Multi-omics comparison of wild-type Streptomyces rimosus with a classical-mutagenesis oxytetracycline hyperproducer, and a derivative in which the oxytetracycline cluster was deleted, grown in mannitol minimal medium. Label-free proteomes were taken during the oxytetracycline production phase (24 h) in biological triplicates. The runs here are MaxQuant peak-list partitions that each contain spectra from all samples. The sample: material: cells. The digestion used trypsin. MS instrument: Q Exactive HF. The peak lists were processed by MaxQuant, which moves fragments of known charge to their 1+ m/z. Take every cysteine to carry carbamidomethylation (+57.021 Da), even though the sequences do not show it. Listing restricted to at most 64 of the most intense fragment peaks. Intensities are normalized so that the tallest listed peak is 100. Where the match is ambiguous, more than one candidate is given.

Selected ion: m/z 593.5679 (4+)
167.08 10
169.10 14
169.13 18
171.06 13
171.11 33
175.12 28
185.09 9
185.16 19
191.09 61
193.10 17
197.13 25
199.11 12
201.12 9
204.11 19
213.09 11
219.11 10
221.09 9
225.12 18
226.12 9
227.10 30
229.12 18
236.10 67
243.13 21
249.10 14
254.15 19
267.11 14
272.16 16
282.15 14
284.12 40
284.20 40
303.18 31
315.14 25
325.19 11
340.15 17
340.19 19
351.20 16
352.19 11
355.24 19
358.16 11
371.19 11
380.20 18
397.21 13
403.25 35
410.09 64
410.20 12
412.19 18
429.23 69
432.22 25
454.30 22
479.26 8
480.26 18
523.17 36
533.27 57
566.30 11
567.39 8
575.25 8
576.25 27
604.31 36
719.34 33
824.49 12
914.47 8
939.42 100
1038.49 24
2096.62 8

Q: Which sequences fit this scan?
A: {"AVLAVIEQIGPELVGYDATEQR": "99%"}

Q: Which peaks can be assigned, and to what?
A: 171.11 [b2]; 175.12 [y1]; 284.12 [internal GPE]; 284.20 [b3]; 303.18 [y2]; 340.19 [internal PEL]; 355.24 [b4]; 371.19 [internal IEQ]; 397.21 [internal IGPE]; 432.22 [y3]; 454.30 [b5]; 533.27 [y4]; 567.39 [b6]; 604.31 [y5]; 719.34 [y6]; 824.49 [b8]; 939.42 [y8]; 1038.49 [y9]

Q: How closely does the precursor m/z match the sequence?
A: Calculated m/z: 593.5680; error: -0.3 ppm.

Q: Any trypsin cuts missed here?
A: There are none.